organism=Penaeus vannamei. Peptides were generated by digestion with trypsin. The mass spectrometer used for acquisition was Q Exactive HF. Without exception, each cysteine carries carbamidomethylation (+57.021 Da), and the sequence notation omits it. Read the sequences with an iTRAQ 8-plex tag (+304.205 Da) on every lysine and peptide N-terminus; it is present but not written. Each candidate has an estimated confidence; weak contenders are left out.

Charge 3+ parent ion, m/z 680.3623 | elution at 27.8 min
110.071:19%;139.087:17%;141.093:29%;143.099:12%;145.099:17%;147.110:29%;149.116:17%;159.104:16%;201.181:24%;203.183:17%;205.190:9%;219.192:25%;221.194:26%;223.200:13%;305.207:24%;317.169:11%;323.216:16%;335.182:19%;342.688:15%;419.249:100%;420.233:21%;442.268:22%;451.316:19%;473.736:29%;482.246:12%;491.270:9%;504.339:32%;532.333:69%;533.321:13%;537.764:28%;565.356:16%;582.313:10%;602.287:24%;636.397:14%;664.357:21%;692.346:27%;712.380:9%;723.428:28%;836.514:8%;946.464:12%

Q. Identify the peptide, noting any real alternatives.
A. {"HQNFDQELSANK": 0.99}

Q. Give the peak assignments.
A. imm H (110.07), b3 2+ (342.69), b1 (442.27), y1 (451.32), b5 2+ (473.74), b6 2+ (537.76), y2 (565.36), b7 2+ (602.29), y3 (636.40), y4 (723.43), y5 (836.51), b5 (946.46)

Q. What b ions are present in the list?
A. b1, b3, b5, b6 and b7.